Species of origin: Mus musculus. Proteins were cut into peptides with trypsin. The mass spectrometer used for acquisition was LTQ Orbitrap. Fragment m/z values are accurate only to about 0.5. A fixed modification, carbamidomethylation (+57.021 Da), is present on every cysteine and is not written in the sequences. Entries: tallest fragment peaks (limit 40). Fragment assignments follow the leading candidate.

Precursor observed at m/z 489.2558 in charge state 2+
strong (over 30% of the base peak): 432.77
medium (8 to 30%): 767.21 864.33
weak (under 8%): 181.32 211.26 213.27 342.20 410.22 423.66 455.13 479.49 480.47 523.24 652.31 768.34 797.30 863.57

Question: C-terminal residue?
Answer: R, arginine.

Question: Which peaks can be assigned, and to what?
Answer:
* 410.22 = y3+ +NDR[Label:13C(6)]
* 523.24 = y4+ +I
* 652.31 = y5+ +E
* 767.21 = y6+ +D
* 864.33 = y7+ +P
* 432.77 = y7++
* 455.13 = b4+
* 797.30 = b7+ +IND
* 423.66 = y7-H2O++
* 480.47 = prec-H2O++
* 768.34 = y6+ isotope

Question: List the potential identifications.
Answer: IPDEINDR[Label:13C(6)]
P(correct): 99%

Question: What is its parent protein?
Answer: Programmed cell death protein 10 (Pdcd10, Q8VE70), residues 117 to 124.

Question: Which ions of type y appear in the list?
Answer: y3, y4, y5, y6 and y7.

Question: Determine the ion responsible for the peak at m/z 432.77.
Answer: Assignment for m/z 432.77: y7++, i.e. the last 7 residues (PDEINDR), charge 2+.